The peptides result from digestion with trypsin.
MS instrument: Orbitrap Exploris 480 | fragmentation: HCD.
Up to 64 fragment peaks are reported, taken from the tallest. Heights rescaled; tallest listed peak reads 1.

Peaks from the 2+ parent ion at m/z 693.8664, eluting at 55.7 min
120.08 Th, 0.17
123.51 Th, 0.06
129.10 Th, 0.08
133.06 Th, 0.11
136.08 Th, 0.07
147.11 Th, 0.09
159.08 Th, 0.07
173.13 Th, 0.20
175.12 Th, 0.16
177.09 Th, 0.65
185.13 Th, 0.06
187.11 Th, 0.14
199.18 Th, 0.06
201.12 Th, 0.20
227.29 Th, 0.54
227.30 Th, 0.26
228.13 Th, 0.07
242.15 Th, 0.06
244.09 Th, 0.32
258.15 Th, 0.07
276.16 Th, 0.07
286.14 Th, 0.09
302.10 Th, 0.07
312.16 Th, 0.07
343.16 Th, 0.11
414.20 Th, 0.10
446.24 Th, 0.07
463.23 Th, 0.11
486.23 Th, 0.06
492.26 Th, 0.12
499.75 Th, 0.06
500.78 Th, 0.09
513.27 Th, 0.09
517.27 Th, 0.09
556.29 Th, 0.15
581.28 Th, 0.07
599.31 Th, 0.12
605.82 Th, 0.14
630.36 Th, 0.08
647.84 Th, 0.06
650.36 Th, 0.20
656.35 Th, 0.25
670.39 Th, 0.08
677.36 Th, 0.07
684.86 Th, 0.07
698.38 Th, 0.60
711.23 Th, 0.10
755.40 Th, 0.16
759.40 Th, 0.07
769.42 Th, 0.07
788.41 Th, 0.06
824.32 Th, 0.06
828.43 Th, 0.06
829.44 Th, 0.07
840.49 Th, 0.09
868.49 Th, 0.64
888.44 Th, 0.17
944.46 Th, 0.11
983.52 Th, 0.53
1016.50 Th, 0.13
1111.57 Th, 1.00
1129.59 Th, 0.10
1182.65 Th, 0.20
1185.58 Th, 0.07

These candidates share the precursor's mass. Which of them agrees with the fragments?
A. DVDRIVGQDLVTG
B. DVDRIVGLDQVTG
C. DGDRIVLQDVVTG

Chosen: B (DVDRIVGLDQVTG).

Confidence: confident
Assignments: {"177.09": "y(2)", "276.16": "y(3)", "788.41": "y(8)", "486.23": "b(4)", "599.31": "b(5)", "698.38": "b(6)", "755.40": "b(7)", "868.49": "b(8)", "983.52": "b(9)", "492.26": "b(9)(2+)", "1111.57": "b(10)", "556.29": "b(10)(2+)", "605.82": "b(11)(2+)", "656.35": "b(12)(2+)", "159.08": "y(2)-H2O", "258.15": "y(3)-H2O", "647.84": "b(12)-NH3(2+)", "187.11": "a(2)", "670.39": "a(6)", "840.49": "a(8)", "684.86": "precursor-H2O(2+)", "173.13": "internal VT-CO", "201.12": "internal VT", "228.13": "internal QV", "244.09": "internal DQ", "286.14": "internal GLD", "343.16": "internal DQV", "414.20": "internal GLDQ"}